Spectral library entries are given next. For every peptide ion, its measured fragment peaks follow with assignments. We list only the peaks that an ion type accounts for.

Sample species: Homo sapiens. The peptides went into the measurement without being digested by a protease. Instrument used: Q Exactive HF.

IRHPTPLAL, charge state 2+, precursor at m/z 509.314
[86.097]=999 immonium L/I
[110.072]=294 immonium H
[132.102]=402 y1
[183.149]=688 int(PL-CO)
[199.108]=55 int(PT)
[203.138]=347 y2
[211.144]=418 int(PL)
[235.118]=53 int(HP)
[253.166]=160 b2-NH3
[270.192]=110 b2
[282.181]=267 int(PLA)
[294.173]=336 b5-H2O++
[303.178]=292 b5++
[342.700]=139 b6-H2O++
[351.706]=238 b6++
[407.251]=215 b3
[408.248]=249 b7++
[413.274]=158 y4
[443.762]=78 b8++
[577.355]=128 a5
[587.341]=514 b5-H2O
[605.350]=453 b5
[787.494]=184 a7
[815.485]=175 b7
[858.530]=105 a8
[886.519]=99 b8
Chance of being right: 99%

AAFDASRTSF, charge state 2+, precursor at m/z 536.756
[112.087]=37 immonium R-NH3
[115.087]=284 a2
[120.081]=999 immonium F
[143.081]=178 b2
[166.086]=85 y1
[235.107]=84 y2-H2O
[527.747]=45 prec-H2O++
[597.301]=118 y5
[668.336]=307 y6
[783.362]=295 y7
Chance of being right: 99%

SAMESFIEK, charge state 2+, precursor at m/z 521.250
[84.045]=102 immonium E-H2O
[84.081]=176 immonium K-NH3
[86.097]=999 immonium L/I
[102.055]=52 immonium E
[104.053]=375 immonium M
[120.081]=171 immonium F
[129.102]=210 y1-H2O
[131.082]=450 a2
[147.113]=77 y1
[159.076]=192 b2
[258.145]=57 y2-H2O
[276.155]=79 y2
[389.238]=57 y3
[623.339]=114 y5
[752.381]=117 y6
[883.419]=75 y7
Chance of being right: 99%

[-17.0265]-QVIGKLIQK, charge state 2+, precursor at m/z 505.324
[72.081]=459 immonium V
[84.045]=112 a1
[84.081]=313 immonium K-NH3
[86.097]=999 immonium L/I
[101.071]=103 immonium Q
[129.102]=465 y1-H2O
[130.086]=145 y1-NH3
[147.112]=216 y1
[183.113]=182 a2
[257.159]=50 y2-H2O
[258.144]=102 y2-NH3
[275.170]=71 y2
[299.207]=66 int(IGK)
[343.731]=59 y6++
[388.254]=52 y3
[400.274]=66 y7++
[412.291]=62 int(IGKL)
[501.338]=67 y4
[604.379]=38 b6-H2O
[622.393]=70 b6
[686.457]=156 y6
[735.469]=33 b7
Chance of being right: 99%

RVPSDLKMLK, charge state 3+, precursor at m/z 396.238
[84.081]=599 immonium K-NH3
[86.097]=999 immonium L/I
[88.040]=58 immonium D
[104.053]=41 immonium M
[112.087]=56 immonium R-NH3
[120.081]=334 b2-NH3++
[129.102]=634 y1-H2O
[130.086]=163 y1-NH3
[147.113]=203 y1
[228.182]=28 a2
[256.177]=86 b2
[260.197]=54 y2
[316.711]=39 y5++
[391.236]=70 y3
[519.329]=41 y4
[555.289]=220 b5
[668.369]=45 b6
Chance of being right: 99%